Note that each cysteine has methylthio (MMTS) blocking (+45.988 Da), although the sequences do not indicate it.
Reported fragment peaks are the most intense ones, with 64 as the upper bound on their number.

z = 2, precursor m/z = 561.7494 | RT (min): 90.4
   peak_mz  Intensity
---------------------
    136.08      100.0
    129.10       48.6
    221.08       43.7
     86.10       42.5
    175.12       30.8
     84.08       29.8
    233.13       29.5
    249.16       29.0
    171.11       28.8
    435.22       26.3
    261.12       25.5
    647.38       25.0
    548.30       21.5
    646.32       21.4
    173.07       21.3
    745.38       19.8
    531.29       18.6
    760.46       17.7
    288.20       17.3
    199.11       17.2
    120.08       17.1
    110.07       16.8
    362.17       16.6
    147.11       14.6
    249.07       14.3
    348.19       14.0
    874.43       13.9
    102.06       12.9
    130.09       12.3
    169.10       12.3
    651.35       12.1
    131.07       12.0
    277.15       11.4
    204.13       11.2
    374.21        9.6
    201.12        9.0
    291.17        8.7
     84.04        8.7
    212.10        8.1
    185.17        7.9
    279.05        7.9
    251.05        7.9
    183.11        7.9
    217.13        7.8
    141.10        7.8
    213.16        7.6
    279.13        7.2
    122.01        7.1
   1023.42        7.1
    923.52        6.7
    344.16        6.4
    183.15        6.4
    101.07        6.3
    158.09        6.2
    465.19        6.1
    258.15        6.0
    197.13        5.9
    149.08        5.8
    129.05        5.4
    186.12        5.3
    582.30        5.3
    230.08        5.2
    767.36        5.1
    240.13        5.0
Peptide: VCEVDNELR [0.99]
Mods: only the fixed ones; Calculated mass: 1121.4845 Da; Precursor error: -0.3 ppm; Intensity explained: 25%; Source protein: Deoxynucleoside triphosphate triphosphohydrolase SAMHD1 (SAMHD1, Q9Y3Z3); Protein's organism: Homo sapiens; Observed mass: 1121.484 Da
Fragment annotation: 84.04 (imm(E-H2O)) | 86.10 (imm(L/I)) | 102.06 (imm(E)) | 158.09 (y1-NH3) | 175.12 (y1) | 221.08 (a2) | 249.07 (b2) | 288.20 (y2) | 531.29 (y4) | 646.32 (y5) | 745.38 (y6) | 874.43 (y7) | 1023.42 (y8)

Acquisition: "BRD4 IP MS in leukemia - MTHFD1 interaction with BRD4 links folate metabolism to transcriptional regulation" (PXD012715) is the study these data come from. Sample source (organism): Homo sapiens. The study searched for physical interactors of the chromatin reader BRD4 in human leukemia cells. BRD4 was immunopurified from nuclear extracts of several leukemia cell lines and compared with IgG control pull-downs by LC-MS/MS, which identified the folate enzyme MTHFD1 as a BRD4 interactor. The sample: strain: MV4-11; material: nuclear extract of leukemia cells; treatment: anti-BRD4 pull-down; extract: BRD4 immunopurification, on-bead digest. The proteins underwent trypsin digestion. How were the spectra acquired? On Q Exactive, using HCD.